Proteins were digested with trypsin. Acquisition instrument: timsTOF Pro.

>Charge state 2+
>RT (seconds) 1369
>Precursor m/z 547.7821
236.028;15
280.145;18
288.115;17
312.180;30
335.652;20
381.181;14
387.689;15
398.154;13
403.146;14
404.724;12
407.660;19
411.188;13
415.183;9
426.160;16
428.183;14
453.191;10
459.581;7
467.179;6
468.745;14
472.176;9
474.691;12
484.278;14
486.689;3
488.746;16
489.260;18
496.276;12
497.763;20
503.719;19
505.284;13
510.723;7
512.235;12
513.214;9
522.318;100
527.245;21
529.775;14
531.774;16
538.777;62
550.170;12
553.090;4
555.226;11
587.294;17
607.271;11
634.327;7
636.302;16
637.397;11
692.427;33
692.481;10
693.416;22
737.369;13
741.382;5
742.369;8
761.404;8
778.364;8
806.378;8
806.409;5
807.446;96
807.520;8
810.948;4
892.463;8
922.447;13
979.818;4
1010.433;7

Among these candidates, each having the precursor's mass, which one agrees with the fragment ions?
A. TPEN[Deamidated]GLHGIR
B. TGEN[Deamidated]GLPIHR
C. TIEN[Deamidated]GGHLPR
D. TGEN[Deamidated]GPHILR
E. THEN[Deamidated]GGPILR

B
Series b and y, matched ions: 0 for A, 7 for B, 1 for C, 5 for D and 0 for E.

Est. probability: 95%
Fragment matches: 312.180 (y2) | 522.318 (y4) | 692.427 (y6) | 807.446 (y7) | 468.745 (y8++) | 288.115 (b3) | 403.146 (b4) | 505.284 (y4-NH3) | 488.746 (y9-NH3++) | 538.777 (p-H2O++) | 415.183 (internal EN[Deamidated]GL)